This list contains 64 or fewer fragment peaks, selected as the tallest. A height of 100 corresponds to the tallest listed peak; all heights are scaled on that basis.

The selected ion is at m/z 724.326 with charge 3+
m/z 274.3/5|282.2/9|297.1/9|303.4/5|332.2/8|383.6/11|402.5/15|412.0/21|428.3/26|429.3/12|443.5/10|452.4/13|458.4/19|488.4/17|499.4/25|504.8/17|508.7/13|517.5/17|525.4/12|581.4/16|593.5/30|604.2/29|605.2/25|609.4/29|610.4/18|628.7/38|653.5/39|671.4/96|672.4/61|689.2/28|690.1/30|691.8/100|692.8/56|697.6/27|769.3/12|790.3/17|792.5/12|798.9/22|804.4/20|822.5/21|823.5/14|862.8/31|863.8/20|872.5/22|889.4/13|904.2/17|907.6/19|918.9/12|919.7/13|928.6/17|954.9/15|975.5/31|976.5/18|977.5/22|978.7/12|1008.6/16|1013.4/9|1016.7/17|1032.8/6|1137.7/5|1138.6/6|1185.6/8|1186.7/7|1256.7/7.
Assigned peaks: 303.4 a4; 412.0 y8(2+); 428.3 y4; 499.4 y5; 504.8 y10(2+); 628.7 y6; 653.5 y13(2+); 671.4 b7-98; 691.8 prec-98(3+); 769.3 b7; 792.5 y15(2+); 804.4 y8-18; 822.5 y8; 928.6 b19-98(2+); 977.5 b19(2+); 1008.6 y10; 1013.4 b20(2+); 1137.7 y11
Shortlist:
  ASGDKET[+79.9663]PPAEGEGHEAPIAK, probability 0.60
  AS[+79.9663]GDKETPPAEGEGHEAPIAK, probability 0.20

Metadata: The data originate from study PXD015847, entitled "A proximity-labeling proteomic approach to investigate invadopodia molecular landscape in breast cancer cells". The sample is from Homo sapiens. BioID proximity biotinylation was used to map the in-cell neighbours of the invadopodia protein Tks5 in MDA-MB-231 breast cancer cells seeded on gelatin. Biotinylated proteins captured from cells expressing full-length Tks5-BirA*, PX-domain-deleted Tks5-BirA* (short form, not localized to invadopodia) or BirA* alone were compared by label-free quantification, with biological duplicates each injected three times. Sample conditions: strain: MDA-MB-231; material: cells; extract: avidin pulldown of biotinylated proteins. Digestion protease: trypsin. Data were collected on LTQ Orbitrap Velos. Low-resolution MS/MS; allow 0.5 m/z on fragment masses.